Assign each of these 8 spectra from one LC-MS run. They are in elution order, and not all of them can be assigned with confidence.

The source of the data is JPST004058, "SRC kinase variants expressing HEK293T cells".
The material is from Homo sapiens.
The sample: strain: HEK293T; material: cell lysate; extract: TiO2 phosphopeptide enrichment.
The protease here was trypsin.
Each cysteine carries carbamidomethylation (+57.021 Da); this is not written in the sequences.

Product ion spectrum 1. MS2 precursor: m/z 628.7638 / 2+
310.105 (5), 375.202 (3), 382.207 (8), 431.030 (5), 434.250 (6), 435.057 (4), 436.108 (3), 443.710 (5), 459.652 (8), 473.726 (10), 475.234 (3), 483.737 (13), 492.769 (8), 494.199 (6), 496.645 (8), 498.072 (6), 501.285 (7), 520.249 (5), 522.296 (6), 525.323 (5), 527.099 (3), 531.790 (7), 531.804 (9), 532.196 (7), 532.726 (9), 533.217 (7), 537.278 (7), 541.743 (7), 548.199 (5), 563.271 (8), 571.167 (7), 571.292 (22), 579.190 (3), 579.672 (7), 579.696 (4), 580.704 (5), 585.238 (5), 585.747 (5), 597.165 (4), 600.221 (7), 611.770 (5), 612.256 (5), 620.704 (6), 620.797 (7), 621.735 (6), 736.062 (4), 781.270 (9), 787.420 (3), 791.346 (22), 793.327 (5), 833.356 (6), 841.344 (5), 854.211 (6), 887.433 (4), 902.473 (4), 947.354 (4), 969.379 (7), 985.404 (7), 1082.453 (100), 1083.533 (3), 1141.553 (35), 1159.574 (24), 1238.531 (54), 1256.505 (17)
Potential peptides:
* SSPSGNTQSS[Phospho]PK (prob. 0.65)
* SSPSGNTQS[Phospho]SPK (prob. 0.15)
* SSPSGNT[Phospho]QSSPK (prob. 0.05)
Too few site-determining ions to place the modification firmly.
Protein match: B-cell CLL/lymphoma 9 protein (BCL9, O00512)
Taxon: Homo sapiens
Interpreted peaks for the leading candidate:
310.105 5 n/a
375.202 3 n/a
382.207 8 n/a
431.030 5 n/a
434.250 6 n/a
435.057 4 n/a
436.108 3 n/a
443.710 5 n/a
459.652 8 n/a
473.726 10 n/a
475.234 3 n/a
483.737 13 n/a
492.769 8 n/a
494.199 6 n/a
496.645 8 n/a
498.072 6 n/a
501.285 7 n/a
520.249 5 n/a
522.296 6 n/a
525.323 5 n/a
527.099 3 n/a
531.790 7 n/a
531.804 9 n/a
532.196 7 n/a
532.726 9 y10-H2O(2+)
533.217 7 y10-NH3(2+)
537.278 7 n/a
541.743 7 n/a
548.199 5 n/a
563.271 8 n/a
571.167 7 n/a
571.292 22 n/a
579.190 3 n/a
579.672 7 n/a
579.696 4 n/a
580.704 5 n/a
585.238 5 y11(2+)
585.747 5 n/a
597.165 4 n/a
600.221 7 n/a
611.770 5 n/a
612.256 5 n/a
620.704 6 n/a
620.797 7 n/a
621.735 6 n/a
736.062 4 n/a
781.270 9 n/a
787.420 3 n/a
791.346 22 n/a
793.327 5 n/a
833.356 6 n/a
841.344 5 y7
854.211 6 n/a
887.433 4 y9-H3PO4
902.473 4 n/a
947.354 4 n/a
969.379 7 n/a
985.404 7 y9
1082.453 100 y10
1083.533 3 n/a
1141.553 35 n/a
1159.574 24 n/a
1238.531 54 n/a
1256.505 17 n/a

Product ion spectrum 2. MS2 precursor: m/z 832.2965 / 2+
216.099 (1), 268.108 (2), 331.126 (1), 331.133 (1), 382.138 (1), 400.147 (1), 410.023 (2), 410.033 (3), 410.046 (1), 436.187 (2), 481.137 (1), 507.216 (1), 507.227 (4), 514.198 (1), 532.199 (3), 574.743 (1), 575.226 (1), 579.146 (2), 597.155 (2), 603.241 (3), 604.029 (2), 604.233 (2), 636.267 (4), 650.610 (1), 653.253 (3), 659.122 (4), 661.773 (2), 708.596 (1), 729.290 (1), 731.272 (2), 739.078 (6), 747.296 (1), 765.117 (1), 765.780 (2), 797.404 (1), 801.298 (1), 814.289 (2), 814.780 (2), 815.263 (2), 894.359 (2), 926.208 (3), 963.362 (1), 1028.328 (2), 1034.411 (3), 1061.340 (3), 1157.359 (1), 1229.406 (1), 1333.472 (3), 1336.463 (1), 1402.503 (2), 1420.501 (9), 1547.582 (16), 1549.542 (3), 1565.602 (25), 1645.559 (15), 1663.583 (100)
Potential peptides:
* NESSNAS[Phospho]EEEACEK (prob. 0.99)
Modified residues: phosphorylation on S7
Matched intensity: 58%
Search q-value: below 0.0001
Protein match: Ran-binding protein 3 (RANBP3, Q9H6Z4)
Taxon: Homo sapiens
Interpreted peaks:
216.099 1 a2
268.108 2 n/a
331.126 1 b3
331.133 1 n/a
382.138 1 n/a
400.147 1 b4-H2O
410.023 2 n/a
410.033 3 n/a
410.046 1 n/a
436.187 2 y3
481.137 1 n/a
507.216 1 n/a
507.227 4 y4
514.198 1 b5-H2O
532.199 3 b5
574.743 1 n/a
575.226 1 n/a
579.146 2 n/a
597.155 2 n/a
603.241 3 b6
604.029 2 n/a
604.233 2 n/a
636.267 4 y5
650.610 1 n/a
653.253 3 n/a
659.122 4 n/a
661.773 2 y12-H3PO4(2+)
708.596 1 n/a
729.290 1 n/a
731.272 2 n/a
739.078 6 n/a
747.296 1 y6-H2O
765.117 1 n/a
765.780 2 n/a
797.404 1 n/a
801.298 1 b8-H3PO4
814.289 2 n/a
814.780 2 n/a
815.263 2 n/a
894.359 2 y7
926.208 3 n/a
963.362 1 y8-H3PO4
1028.328 2 b9
1034.411 3 y9-H3PO4
1061.340 3 y8
1157.359 1 b10
1229.406 1 y10-NH3
1333.472 3 y11
1336.463 1 n/a
1402.503 2 y12-H2O
1420.501 9 y12
1547.582 16 n/a
1549.542 3 y13
1565.602 25 n/a
1645.559 15 n/a
1663.583 100 p

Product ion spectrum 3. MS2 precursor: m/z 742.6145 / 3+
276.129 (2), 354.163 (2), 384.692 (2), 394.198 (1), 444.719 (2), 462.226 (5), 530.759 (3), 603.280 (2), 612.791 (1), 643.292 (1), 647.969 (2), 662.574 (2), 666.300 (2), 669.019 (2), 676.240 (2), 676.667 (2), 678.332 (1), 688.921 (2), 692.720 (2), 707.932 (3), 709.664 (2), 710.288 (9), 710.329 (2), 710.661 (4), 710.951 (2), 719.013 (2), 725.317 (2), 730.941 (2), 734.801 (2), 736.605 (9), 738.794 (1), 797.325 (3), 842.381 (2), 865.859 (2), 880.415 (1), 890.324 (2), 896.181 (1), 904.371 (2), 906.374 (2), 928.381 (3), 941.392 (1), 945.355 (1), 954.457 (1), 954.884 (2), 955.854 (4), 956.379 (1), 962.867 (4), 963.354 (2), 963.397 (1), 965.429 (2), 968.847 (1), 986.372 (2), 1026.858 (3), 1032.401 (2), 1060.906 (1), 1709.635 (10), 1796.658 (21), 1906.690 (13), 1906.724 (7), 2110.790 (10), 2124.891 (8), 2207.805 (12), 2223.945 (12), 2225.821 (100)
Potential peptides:
* DWQSY[Phospho]Y[Phospho]YHHPQDRDR (prob. 0.35)
* DWQSY[Phospho]YY[Phospho]HHPQDRDR (prob. 0.30)
* DWQSYY[Phospho]Y[Phospho]HHPQDRDR (prob. 0.30)
Too few site-determining ions to place the modification firmly.
Protein match: Heterogeneous nuclear ribonucleoprotein U-like protein 2 (HNRNPUL2, Q1KMD3)
Taxon: Homo sapiens
Interpreted peaks for the leading candidate:
276.129 2 n/a
354.163 2 n/a
384.692 2 y6-H2O(2+)
394.198 1 n/a
444.719 2 n/a
462.226 5 y7(2+)
530.759 3 y8(2+)
603.280 2 y9-H2O(2+)
612.791 1 n/a
643.292 1 n/a
647.969 2 n/a
662.574 2 n/a
666.300 2 n/a
669.019 2 n/a
676.240 2 n/a
676.667 2 n/a
678.332 1 n/a
688.921 2 n/a
692.720 2 n/a
707.932 3 n/a
709.664 2 n/a
710.288 9 n/a
710.329 2 n/a
710.661 4 n/a
710.951 2 n/a
719.013 2 n/a
725.317 2 n/a
730.941 2 n/a
734.801 2 n/a
736.605 9 p-H2O(3+)
738.794 1 n/a
797.325 3 n/a
842.381 2 n/a
865.859 2 n/a
880.415 1 n/a
890.324 2 y12-NH3(2+)
896.181 1 n/a
904.371 2 n/a
906.374 2 n/a
928.381 3 n/a
941.392 1 n/a
945.355 1 n/a
954.457 1 n/a
954.884 2 n/a
955.854 4 n/a
956.379 1 n/a
962.867 4 y13(2+)
963.354 2 n/a
963.397 1 n/a
965.429 2 n/a
968.847 1 b13(2+)
986.372 2 n/a
1026.858 3 n/a
1032.401 2 n/a
1060.906 1 n/a
1709.635 10 y11
1796.658 21 y12
1906.690 13 y13-H2O
1906.724 7 n/a
2110.790 10 y14
2124.891 8 n/a
2207.805 12 n/a
2223.945 12 n/a
2225.821 100 p

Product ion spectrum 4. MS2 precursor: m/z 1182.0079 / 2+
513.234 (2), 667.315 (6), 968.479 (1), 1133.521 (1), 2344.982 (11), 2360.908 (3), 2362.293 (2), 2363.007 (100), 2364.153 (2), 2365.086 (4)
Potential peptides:
* QIDSS[Phospho]PVGGETDETTVSQNYR (prob. 0.35)
* QIDSSPVGGET[Phospho]DETTVSQNYR (prob. 0.15)
* QIDS[Phospho]SPVGGETDETTVSQNYR (prob. 0.05)
Too few site-determining ions to place the modification firmly.
Interpreted peaks for the leading candidate:
513.234 2 b5-H3PO4
667.315 6 y5
968.479 1 y8
1133.521 1 n/a
2344.982 11 n/a
2360.908 3 n/a
2362.293 2 n/a
2363.007 100 p
2364.153 2 n/a
2365.086 4 n/a

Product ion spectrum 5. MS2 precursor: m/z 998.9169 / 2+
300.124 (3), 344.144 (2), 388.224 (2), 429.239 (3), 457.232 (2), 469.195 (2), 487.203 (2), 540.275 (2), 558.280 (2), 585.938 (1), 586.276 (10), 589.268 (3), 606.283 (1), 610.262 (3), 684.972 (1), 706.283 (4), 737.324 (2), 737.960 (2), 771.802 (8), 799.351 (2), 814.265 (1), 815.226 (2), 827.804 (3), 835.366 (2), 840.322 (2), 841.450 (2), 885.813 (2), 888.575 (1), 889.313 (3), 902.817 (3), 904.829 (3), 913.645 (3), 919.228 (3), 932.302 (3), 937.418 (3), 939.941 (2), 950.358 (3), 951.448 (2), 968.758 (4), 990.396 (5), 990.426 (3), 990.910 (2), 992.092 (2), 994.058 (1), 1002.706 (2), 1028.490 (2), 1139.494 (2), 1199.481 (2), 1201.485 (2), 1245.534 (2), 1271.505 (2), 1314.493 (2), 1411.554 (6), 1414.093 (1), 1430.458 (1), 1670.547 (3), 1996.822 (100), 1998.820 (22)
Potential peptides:
* LDVEEPDSANSSFY[Phospho]STR (prob. 0.45)
* LDVEEPDSANSSFYS[Phospho]TR (prob. 0.15)
* LDVEEPDSANSS[Phospho]FYSTR (prob. 0.15)
* LDVEEPDSANSSFYST[Phospho]R (prob. 0.10)
Too few site-determining ions to place the modification firmly.
Protein match: Nuclear mitotic apparatus protein 1 (NUMA1, Q14980)
Taxon: Homo sapiens
Interpreted peaks for the leading candidate:
300.124 3 n/a
344.144 2 n/a
388.224 2 n/a
429.239 3 a4
457.232 2 b4
469.195 2 n/a
487.203 2 n/a
540.275 2 n/a
558.280 2 a5
585.938 1 n/a
586.276 10 b5
589.268 3 n/a
606.283 1 n/a
610.262 3 n/a
684.972 1 n/a
706.283 4 y12(2+)
737.324 2 n/a
737.960 2 n/a
771.802 8 n/a
799.351 2 n/a
814.265 1 n/a
815.226 2 n/a
827.804 3 n/a
835.366 2 n/a
840.322 2 y6
841.450 2 n/a
885.813 2 n/a
888.575 1 n/a
889.313 3 n/a
902.817 3 n/a
904.829 3 n/a
913.645 3 n/a
919.228 3 n/a
932.302 3 n/a
937.418 3 n/a
939.941 2 n/a
950.358 3 n/a
951.448 2 n/a
968.758 4 n/a
990.396 5 p-NH3(2+)
990.426 3 n/a
990.910 2 n/a
992.092 2 n/a
994.058 1 n/a
1002.706 2 n/a
1028.490 2 n/a
1139.494 2 b11-H2O
1199.481 2 y10
1201.485 2 n/a
1245.534 2 n/a
1271.505 2 n/a
1314.493 2 y11
1411.554 6 y12
1414.093 1 n/a
1430.458 1 n/a
1670.547 3 n/a
1996.822 100 p
1998.820 22 n/a

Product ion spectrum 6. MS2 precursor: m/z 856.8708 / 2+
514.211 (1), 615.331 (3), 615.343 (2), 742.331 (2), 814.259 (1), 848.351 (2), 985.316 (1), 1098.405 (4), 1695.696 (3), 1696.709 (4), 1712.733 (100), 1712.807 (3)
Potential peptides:
* DNFHGY[Phospho]NGIPIEEK (prob. 0.90)
Modified residues: phosphorylation on Y6
Matched intensity: 90%
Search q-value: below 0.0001
Protein match: Protein SPT2 homolog (SPTY2D1, Q68D10)
Taxon: Homo sapiens
Interpreted peaks:
514.211 1 b4
615.331 3 y5
615.343 2 n/a
742.331 2 y12(2+)
814.259 1 b6
848.351 2 p-NH3(2+)
985.316 1 b8
1098.405 4 b9
1695.696 3 n/a
1696.709 4 n/a
1712.733 100 p
1712.807 3 n/a

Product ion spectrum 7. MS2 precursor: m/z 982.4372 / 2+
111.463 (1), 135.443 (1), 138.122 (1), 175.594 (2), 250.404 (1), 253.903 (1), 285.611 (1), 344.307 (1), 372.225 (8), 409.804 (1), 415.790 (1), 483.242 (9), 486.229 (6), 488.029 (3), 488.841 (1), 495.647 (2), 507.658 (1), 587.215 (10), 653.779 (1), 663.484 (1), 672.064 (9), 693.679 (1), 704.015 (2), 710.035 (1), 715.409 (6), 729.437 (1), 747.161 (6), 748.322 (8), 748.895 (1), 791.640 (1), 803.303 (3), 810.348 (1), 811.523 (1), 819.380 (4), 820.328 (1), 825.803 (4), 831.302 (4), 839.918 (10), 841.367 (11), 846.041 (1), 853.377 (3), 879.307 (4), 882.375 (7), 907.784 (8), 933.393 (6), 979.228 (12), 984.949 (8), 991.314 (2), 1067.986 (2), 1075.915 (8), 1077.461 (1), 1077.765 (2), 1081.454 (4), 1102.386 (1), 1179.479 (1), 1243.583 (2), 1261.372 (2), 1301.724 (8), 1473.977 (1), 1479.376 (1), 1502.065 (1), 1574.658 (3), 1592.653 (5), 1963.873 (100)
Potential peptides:
* YQEY[Phospho]TNELQETLPQK (prob. 0.50)
* Y[Phospho]QEYTNELQETLPQK (prob. 0.10)
Too few site-determining ions to place the modification firmly.
Interpreted peaks for the leading candidate:
111.463 1 n/a
135.443 1 n/a
138.122 1 n/a
175.594 2 n/a
250.404 1 n/a
253.903 1 n/a
285.611 1 n/a
344.307 1 n/a
372.225 8 y3
409.804 1 n/a
415.790 1 n/a
483.242 9 n/a
486.229 6 n/a
488.029 3 n/a
488.841 1 n/a
495.647 2 n/a
507.658 1 n/a
587.215 10 n/a
653.779 1 n/a
663.484 1 n/a
672.064 9 n/a
693.679 1 n/a
704.015 2 n/a
710.035 1 n/a
715.409 6 y6
729.437 1 n/a
747.161 6 n/a
748.322 8 n/a
748.895 1 n/a
791.640 1 n/a
803.303 3 n/a
810.348 1 n/a
811.523 1 n/a
819.380 4 n/a
820.328 1 n/a
825.803 4 n/a
831.302 4 n/a
839.918 10 n/a
841.367 11 n/a
846.041 1 n/a
853.377 3 n/a
879.307 4 b6
882.375 7 n/a
907.784 8 n/a
933.393 6 n/a
979.228 12 n/a
984.949 8 n/a
991.314 2 b7-NH3
1067.986 2 n/a
1075.915 8 n/a
1077.461 1 n/a
1077.765 2 n/a
1081.454 4 n/a
1102.386 1 n/a
1179.479 1 n/a
1243.583 2 n/a
1261.372 2 n/a
1301.724 8 n/a
1473.977 1 n/a
1479.376 1 n/a
1502.065 1 n/a
1574.658 3 b12-H2O
1592.653 5 b12
1963.873 100 p

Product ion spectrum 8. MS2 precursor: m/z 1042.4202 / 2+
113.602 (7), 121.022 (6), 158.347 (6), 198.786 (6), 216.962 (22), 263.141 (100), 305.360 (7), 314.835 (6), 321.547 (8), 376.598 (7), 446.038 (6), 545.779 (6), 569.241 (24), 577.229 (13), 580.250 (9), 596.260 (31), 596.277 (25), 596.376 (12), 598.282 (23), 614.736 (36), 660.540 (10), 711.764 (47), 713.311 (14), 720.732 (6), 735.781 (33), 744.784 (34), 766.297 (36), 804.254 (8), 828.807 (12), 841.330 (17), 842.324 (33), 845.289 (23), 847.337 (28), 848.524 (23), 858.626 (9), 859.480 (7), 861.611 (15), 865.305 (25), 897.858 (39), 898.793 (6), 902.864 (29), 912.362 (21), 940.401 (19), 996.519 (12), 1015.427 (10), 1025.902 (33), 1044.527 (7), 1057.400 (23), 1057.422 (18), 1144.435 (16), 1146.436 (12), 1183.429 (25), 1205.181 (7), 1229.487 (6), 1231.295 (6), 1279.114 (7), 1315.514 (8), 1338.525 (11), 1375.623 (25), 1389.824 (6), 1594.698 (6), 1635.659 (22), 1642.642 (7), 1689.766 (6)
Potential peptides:
* HFIAEY[Phospho]DTSTQDFGEPF (prob. 0.90)
Modified residues: phosphorylation on Y6
Matched intensity: 26%
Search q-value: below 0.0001
Protein match: Isoform 2 of Periphilin-1 (PPHLN1, Q8NEY8-2)
Taxon: Homo sapiens
Interpreted peaks:
113.602 7 n/a
121.022 6 n/a
158.347 6 n/a
198.786 6 n/a
216.962 22 n/a
263.141 100 y2
305.360 7 n/a
314.835 6 n/a
321.547 8 n/a
376.598 7 n/a
446.038 6 n/a
545.779 6 n/a
569.241 24 n/a
577.229 13 n/a
580.250 9 n/a
596.260 31 n/a
596.277 25 y5
596.376 12 n/a
598.282 23 n/a
614.736 36 n/a
660.540 10 n/a
711.764 47 n/a
713.311 14 n/a
720.732 6 n/a
735.781 33 b12-H2O(2+)
744.784 34 b12(2+)
766.297 36 n/a
804.254 8 n/a
828.807 12 n/a
841.330 17 b6
842.324 33 n/a
845.289 23 n/a
847.337 28 n/a
848.524 23 n/a
858.626 9 n/a
859.480 7 n/a
861.611 15 n/a
865.305 25 n/a
897.858 39 n/a
898.793 6 n/a
902.864 29 n/a
912.362 21 n/a
940.401 19 y8
996.519 12 n/a
1015.427 10 n/a
1025.902 33 n/a
1044.527 7 n/a
1057.400 23 b8
1057.422 18 n/a
1144.435 16 b9
1146.436 12 n/a
1183.429 25 n/a
1205.181 7 n/a
1229.487 6 n/a
1231.295 6 n/a
1279.114 7 n/a
1315.514 8 n/a
1338.525 11 n/a
1375.623 25 n/a
1389.824 6 n/a
1594.698 6 n/a
1635.659 22 b13
1642.642 7 n/a
1689.766 6 n/a